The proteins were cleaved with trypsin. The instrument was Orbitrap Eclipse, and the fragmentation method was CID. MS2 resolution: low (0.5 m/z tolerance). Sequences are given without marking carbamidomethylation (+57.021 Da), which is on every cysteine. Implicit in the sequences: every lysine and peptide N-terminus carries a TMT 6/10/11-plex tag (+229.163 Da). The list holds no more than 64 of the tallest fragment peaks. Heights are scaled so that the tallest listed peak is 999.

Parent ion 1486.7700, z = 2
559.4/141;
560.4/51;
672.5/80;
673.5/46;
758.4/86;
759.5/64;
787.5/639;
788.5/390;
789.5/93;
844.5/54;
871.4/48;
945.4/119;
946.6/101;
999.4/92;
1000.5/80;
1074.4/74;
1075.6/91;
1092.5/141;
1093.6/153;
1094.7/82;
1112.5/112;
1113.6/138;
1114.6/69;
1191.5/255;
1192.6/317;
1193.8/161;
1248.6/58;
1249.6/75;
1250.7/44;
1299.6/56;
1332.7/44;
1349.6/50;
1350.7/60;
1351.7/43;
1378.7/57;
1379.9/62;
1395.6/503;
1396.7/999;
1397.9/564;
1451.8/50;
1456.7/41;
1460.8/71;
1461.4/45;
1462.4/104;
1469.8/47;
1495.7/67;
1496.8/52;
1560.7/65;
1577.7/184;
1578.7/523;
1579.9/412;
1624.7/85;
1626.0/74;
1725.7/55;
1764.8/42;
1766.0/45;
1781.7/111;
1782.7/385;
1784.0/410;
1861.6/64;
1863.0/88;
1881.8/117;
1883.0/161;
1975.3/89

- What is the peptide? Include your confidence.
  SIELDGTFVGTEVPGELGALGTGPAEAR
Reliability: 0.99

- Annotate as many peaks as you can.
  y8 at 758.4, y9 at 871.4, y11 at 999.4, y12 at 1112.5, y15 at 1395.6, y19 at 1781.7, y23^2 at 1093.6, b3 at 559.4, b4 at 672.5, b5 at 787.5, b6 at 844.5, b7 at 945.4, b8 at 1092.5, b9 at 1191.5, b10 at 1248.6, b11 at 1349.6, b13 at 1577.7, y15-17 at 1378.7, y19-17 at 1764.8, y20-18 at 1863.0, b8-18 at 1074.4, b12-18 at 1460.8, b13-17 at 1560.7, b3 iso1 at 560.4, b4 iso1 at 673.5, b5 iso1 at 788.5

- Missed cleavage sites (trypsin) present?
  None.

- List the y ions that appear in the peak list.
  y8, y9, y11, y12, y15, y19 and y23.

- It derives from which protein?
  Sodium/calcium exchanger 2 (Slc8a2, Q8K596), residues 279 to 306; it is shared, with other genes numbering 1.